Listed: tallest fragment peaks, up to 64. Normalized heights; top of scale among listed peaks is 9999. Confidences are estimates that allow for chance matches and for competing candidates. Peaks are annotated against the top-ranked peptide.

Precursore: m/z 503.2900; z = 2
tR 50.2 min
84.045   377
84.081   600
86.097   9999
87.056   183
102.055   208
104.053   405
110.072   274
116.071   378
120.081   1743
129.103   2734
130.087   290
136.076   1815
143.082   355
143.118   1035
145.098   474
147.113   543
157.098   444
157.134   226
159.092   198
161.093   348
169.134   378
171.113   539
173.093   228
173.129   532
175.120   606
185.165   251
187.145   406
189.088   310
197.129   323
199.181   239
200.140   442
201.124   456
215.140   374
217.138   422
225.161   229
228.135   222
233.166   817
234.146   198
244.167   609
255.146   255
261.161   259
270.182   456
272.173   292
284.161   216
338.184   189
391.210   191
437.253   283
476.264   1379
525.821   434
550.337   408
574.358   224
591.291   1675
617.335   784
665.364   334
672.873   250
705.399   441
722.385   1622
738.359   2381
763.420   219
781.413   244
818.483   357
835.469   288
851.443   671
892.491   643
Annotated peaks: y1 +R = 175.120, y2 +Y = 338.184, y3 +V = 437.253, y4 +I = 550.337, y5 +D = 665.364, y6 +G = 722.385, y7 +I = 835.469, y8 +G = 892.491, b2 +LG = 171.113, a2 = 143.118, int(GIG) = 228.135, imm. L/I = 86.097, imm. Y = 136.076
Call: LGIGDIVYR
Match confidence: 99%
Other candidates: -
PTMs: none; Molecular formula: C46H76N12O13; Calculated mass: 1004.5655 Da; Precursor error: -0.0 ppm; Cleavages seen: 8 of 8; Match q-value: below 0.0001; Measured neutral mass: 1004.565 Da
Likely co-fragmented peptide: GVIFDGFPR [z=2] - b2 = 157.098, b3 = 270.182, y2 = 272.173, y4 = 476.264, y5 = 591.291, y6 = 738.359, y7 = 851.443

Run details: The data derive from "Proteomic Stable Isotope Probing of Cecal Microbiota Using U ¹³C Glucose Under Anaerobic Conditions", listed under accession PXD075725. Sample details: organism: mouse cecal microbiota; treatment: 100% U-13C glucose labelling; medium: deoxygenated M9 medium with 0.3 g/L sodium thioglycolate; setting: anaerobic incubation. Protein digestion was performed with trypsin. Data were collected with HCD fragmentation on Orbitrap Fusion Lumos.